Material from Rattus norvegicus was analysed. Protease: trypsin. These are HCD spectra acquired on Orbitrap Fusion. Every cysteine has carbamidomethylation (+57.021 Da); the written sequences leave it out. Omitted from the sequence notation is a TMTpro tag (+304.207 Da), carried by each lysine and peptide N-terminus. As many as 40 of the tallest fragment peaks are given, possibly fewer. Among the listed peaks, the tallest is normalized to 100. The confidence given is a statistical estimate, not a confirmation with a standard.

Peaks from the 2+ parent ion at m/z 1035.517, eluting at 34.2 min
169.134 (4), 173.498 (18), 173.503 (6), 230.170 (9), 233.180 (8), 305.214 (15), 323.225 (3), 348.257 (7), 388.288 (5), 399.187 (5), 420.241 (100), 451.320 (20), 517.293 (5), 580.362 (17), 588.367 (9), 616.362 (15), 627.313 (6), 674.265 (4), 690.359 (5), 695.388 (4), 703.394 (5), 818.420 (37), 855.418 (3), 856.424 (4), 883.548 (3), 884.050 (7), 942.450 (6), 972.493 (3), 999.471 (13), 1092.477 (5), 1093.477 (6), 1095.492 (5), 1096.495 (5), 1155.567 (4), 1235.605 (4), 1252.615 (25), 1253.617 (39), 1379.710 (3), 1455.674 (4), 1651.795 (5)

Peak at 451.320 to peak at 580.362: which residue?
The gap comes to 129.042. The residue that fits is glutamate (E), residue mass 129.043.

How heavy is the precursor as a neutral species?
2069.019 Da, the result of (m/z minus 1.00728) times 2.

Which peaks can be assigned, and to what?
451.320: y1 | 580.362: y2 | 695.388: y3 | 855.418: y4 | 942.450: y5 | 999.471: y6 | 1155.567: y8 | 1252.615: y9 | 420.241: b1 | 517.293: b2 | 616.362: b3 | 703.394: b4 | 818.420: b5 | 972.493: b7 | 588.367: a3 | 399.187: int(PVSD) | 305.214: intact tag | 1253.617: y9 M+1

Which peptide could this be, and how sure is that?
* DPVSDPGVGSCDEK, 0.99

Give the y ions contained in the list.
y1, y2, y3, y4, y5, y6, y8 and y9.

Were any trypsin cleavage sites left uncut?
No missed cleavages.